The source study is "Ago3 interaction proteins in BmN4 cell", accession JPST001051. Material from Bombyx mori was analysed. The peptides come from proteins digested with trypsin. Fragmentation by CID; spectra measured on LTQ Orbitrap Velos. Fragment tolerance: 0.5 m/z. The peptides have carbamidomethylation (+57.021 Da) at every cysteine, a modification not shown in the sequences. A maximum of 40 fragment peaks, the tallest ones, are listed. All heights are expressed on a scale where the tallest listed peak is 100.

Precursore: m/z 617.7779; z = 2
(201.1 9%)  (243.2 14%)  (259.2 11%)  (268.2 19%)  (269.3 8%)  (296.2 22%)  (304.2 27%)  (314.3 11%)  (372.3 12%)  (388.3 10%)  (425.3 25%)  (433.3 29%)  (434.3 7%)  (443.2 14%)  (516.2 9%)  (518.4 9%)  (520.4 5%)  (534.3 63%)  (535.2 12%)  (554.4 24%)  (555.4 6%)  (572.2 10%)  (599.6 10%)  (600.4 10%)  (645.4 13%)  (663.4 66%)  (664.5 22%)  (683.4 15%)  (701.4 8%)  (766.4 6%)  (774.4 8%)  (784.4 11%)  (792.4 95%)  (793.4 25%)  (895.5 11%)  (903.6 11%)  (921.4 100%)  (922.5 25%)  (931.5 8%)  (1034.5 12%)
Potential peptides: {"EAIEEETEER": "99%"}
PTMs: none
Elemental formula: C49H79N13O24
Calculated monoisotopic mass: 1233.5361 Da
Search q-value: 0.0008
Observed mass: 1233.541 Da
Order not shown by the fragments: E1-A2, E9-R10
Ion assignments: 201.1 (b2) | 296.2 (b3-H2O) | 304.2 (y2) | 314.3 (b3) | 425.3 (b4-H2O) | 433.3 (y3) | 434.3 (y3 isotope) | 443.2 (b4) | 516.2 (y4-H2O) | 534.3 (y4) | 535.2 (y4 isotope) | 554.4 (b5-H2O) | 555.4 (b5-H2O isotope) | 572.2 (b5) | 663.4 (y5) | 664.5 (y5 isotope) | 683.4 (b6-H2O) | 701.4 (b6) | 784.4 (b7-H2O) | 792.4 (y6) | 793.4 (y6 isotope) | 921.4 (y7) | 922.5 (y7 isotope) | 931.5 (b8) | 1034.5 (y8)